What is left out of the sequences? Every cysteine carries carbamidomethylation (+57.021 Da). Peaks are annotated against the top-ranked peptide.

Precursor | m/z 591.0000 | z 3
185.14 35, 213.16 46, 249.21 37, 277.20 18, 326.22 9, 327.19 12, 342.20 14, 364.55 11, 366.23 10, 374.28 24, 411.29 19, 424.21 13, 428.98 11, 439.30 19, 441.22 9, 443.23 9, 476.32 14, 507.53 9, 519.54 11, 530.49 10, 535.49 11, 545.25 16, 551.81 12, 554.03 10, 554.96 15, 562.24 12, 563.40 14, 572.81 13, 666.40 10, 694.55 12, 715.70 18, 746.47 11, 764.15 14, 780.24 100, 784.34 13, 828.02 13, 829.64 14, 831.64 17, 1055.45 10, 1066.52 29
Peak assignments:
a2: 185.14
b2: 213.16
b3: 342.20
y3-NH3: 366.23
b4-H2O: 411.29
y6: 666.40
y13++: 715.70
y14++: 780.24
What it could be: {"LVESSAEILYGLIHAR": "90%"}
Mods: none
Molecular formula: C80H131N21O24
Calculated mass: 1769.9676 Da
Error: +6.0 ppm
Explained intensity: 36%
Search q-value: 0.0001
Measured neutral mass: 1769.978 Da

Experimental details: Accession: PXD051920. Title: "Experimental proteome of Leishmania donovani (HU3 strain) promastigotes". Organism: Leishmania donovani. Mid-log promastigotes lysed in SDS/urea buffer; S-Trap trypsin digestion or short-run SDS-PAGE in-gel digestion with trypsin or chymotrypsin; C18 desalting; nanoLC (180 min gradient, C18) on LTQ-Orbitrap Velos Pro, top-20 DDA with dynamic exclusion. The proteins underwent trypsin digestion. These spectra were measured on LTQ Orbitrap Velos. Fragment masses are of low resolution, good to about 0.5 m/z.